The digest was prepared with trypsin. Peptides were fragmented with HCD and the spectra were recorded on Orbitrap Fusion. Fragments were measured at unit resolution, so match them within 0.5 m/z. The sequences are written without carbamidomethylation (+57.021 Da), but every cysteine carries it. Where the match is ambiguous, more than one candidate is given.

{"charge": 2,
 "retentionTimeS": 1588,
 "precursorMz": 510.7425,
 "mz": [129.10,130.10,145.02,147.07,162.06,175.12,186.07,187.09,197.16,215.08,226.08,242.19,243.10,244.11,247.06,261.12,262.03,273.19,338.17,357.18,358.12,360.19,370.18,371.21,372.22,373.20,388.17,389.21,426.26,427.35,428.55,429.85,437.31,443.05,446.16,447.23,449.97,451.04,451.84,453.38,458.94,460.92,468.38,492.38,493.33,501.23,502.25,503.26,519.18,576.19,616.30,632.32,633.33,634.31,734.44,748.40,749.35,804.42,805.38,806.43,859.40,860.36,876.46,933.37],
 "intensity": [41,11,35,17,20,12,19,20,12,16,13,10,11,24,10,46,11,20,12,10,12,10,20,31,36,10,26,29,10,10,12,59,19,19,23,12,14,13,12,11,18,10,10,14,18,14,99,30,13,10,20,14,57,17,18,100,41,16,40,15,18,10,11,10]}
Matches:
* SGQDMLQNK - confident
PTMs: none
Calculated monoisotopic mass: 1019.4706 Da
Error: -0.1 ppm
Matched intensity: 57%
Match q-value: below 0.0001
Precursor neutral mass: 1019.470 Da
Order taken from the database: none
Fragment matches: 129.10 = y1-H2O | 145.02 = b2 | 147.07 = y1 | 243.10 = y2-H2O | 244.11 = y2-NH3 | 261.12 = y2 | 273.19 = b3 | 370.18 = b4-H2O | 371.21 = y3-H2O | 372.22 = y3-NH3 | 373.20 = y3-NH3 13C | 388.17 = b4 | 389.21 = y3 | 502.25 = y4 | 503.26 = y4 13C | 519.18 = b5 | 616.30 = y5-NH3 | 632.32 = b6 | 633.33 = y5 | 634.31 = y5 13C | 748.40 = y6 | 749.35 = y6 13C | 859.40 = y7-NH3 | 860.36 = y7-NH3 13C | 876.46 = y7 | 933.37 = y8